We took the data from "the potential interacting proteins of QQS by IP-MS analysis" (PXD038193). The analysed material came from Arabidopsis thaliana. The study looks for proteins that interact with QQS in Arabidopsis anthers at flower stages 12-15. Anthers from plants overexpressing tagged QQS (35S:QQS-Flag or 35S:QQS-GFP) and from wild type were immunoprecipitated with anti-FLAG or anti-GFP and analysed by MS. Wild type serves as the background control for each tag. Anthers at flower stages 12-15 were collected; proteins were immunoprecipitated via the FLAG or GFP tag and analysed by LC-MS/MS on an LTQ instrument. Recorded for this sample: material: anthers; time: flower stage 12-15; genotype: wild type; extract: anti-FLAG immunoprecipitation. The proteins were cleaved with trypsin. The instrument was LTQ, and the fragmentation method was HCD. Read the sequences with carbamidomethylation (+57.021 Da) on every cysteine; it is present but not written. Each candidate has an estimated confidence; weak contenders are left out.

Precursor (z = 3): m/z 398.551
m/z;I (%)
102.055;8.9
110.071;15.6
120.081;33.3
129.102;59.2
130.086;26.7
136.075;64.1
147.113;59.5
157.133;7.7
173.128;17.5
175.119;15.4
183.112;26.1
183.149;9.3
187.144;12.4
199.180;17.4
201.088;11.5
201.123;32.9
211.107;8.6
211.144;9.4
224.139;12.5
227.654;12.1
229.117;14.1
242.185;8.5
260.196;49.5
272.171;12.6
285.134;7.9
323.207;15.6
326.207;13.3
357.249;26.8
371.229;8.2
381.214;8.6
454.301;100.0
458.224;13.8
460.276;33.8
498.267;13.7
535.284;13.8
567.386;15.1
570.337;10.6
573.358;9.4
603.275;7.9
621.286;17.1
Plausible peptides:
#1 KAEEYLAELK (0.99)
Modifications: none
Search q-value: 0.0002
Measured neutral mass: 1192.631 Da
Annotation: 147.113 = y1, 260.196 = y2, 460.276 = y4, 573.358 = y5, 458.224 = b4, 621.286 = b5, 129.102 = y1-H2O, 130.086 = y1-NH3, 242.185 = y2-H2O, 371.229 = y3-H2O, 183.112 = b2-NH3, 603.275 = b5-H2O, 102.055 = E immonium, 136.075 = Y immonium